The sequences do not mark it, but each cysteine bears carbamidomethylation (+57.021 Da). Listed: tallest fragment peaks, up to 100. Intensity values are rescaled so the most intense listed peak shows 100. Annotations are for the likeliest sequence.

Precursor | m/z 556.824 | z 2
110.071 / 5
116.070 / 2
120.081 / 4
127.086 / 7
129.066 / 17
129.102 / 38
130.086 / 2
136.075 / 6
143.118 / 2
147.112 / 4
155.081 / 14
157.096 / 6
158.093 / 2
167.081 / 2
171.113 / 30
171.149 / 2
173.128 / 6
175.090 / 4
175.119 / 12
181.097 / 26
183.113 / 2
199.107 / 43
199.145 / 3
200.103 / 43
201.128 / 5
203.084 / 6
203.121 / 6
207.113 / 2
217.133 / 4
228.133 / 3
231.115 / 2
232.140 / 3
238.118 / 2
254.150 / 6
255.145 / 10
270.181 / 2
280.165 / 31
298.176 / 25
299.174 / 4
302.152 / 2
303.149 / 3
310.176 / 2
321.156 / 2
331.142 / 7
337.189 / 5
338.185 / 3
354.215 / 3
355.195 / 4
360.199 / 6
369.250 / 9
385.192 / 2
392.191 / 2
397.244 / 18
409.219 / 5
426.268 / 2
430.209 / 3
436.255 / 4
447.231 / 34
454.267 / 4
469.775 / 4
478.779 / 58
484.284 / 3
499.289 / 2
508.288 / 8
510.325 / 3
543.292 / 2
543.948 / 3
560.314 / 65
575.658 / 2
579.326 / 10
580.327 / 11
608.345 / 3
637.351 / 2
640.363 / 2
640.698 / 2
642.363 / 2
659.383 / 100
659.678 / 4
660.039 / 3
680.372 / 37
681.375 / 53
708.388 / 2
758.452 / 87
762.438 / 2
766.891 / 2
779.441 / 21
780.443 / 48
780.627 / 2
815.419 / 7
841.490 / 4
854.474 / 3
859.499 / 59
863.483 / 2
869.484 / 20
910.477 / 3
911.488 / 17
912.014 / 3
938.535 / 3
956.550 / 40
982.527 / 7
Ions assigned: 129.10 [a2]; 157.10 [b2]; 158.09 [y1-NH3]; 171.11 [int(PT-CO)]; 171.15 [int(VV-CO)]; 175.12 [y1]; 181.10 [int(PT-H2O)]; 199.11 [int(PT)]; 199.15 [int(VV)]; 232.14 [y2]; 254.15 [b3]; 280.17 [int(VPT-H2O)]; 298.18 [int(VPT)]; 337.19 [b4-H2O]; 355.20 [b4]; 360.20 [y3]; 397.24 [int(VPTV)]; 426.27 [a5]; 430.21 [y4-NH3]; 436.26 [b5-H2O]; 447.23 [y4]; 454.27 [b5]; 469.78 [y9-H2O^2]; 478.78 [y9^2]; 510.33 [int(PTVVI)]; 543.29 [y5-NH3]; 560.31 [y5]; 659.38 [y6]; 758.45 [y7]; 841.49 [y8-H2O]; 859.50 [y8]; 938.54 [b10]; 956.55 [y9]
Peptide call: GVPTVVISQGR (99%)
Formula: C48H85N15O15; Explained intensity: 60%; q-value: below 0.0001; Protein: Dihydropyrimidinase-related protein 4 (Dpysl4, O35098); Residues: 441-451; Species: Mus musculus; Neutral mass: 1111.633 Da
Probable second peptide in the scan: GAAMVTAVAYR, 2+, precursor 555.29. Ions: 129.07 [b2]; 200.10 [b3]; 331.14 [b4]; 409.22 [y3]; 508.29 [y4]; 579.33 [y5]; 680.37 [y6]; 779.44 [y7]; 910.48 [y8]

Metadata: Species listed for the study: Homo sapiens and Mus musculus. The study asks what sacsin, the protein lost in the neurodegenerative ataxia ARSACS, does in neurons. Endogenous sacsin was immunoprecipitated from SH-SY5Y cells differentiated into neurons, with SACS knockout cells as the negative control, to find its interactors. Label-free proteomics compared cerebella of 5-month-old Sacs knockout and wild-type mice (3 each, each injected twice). Conditions of this sample: strain: C57BL/6; material: cerebellum; genotype: wild type; extract: whole tissue lysate (8 M urea); method: Orbitrap Exploris 480. The digesting enzyme was trypsin. Fragmentation technique: HCD.